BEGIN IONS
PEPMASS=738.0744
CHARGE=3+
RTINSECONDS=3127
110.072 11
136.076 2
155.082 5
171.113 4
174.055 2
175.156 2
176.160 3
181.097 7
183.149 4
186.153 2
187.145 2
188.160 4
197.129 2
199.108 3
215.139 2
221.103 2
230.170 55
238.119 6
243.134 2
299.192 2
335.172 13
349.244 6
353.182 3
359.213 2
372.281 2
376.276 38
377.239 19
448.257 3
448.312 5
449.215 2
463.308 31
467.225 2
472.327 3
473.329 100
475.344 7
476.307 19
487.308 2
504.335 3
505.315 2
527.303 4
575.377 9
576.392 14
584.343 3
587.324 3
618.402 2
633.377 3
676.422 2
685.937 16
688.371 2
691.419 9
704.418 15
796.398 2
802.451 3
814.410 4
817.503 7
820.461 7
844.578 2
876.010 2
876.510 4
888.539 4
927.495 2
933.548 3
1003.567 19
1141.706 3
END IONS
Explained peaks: {"y1": 376.276, "y2": 463.308, "y3": 576.392, "y4": 691.419, "y5": 820.461, "y6": 933.548, "b4": 467.225, "b7": 814.410, "b8": 927.495, "y5-H2O": 802.451, "b4-H2O": 449.215, "b7-H2O": 796.398, "internal-PGPT": 353.182, "imm H": 110.072, "imm Y": 136.076, "intact tag": 230.170}
Best match: LDHTLYALPGPTIEDLSK(tmt), probability 99%
Precursor error: +1.1 ppm | Bonds covered: 9 of 17 | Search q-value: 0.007 | Protein match: Heat shock protein beta-3 (Hspb3, Q9QZ57) | Taxon: Mus musculus | Residues whose order the peaks leave open: L1-T4, L5-A7, P9-T12

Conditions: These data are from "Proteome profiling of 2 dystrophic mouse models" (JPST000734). The material is from Mus musculus. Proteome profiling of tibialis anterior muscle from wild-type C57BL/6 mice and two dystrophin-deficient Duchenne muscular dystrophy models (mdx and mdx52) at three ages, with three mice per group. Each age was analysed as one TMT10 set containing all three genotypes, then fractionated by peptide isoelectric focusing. Conditions of this sample: strain: C57BL/6 background; material: tibialis anterior muscle; health: mixed: healthy and Duchenne muscular dystrophy models; multiplexed genotypes: wild type, mdx, mdx52 (3 mice each); fraction: IEF fraction 45. The digestion used trypsin. Acquisition details: instrument Q Exactive, fragmentation HCD.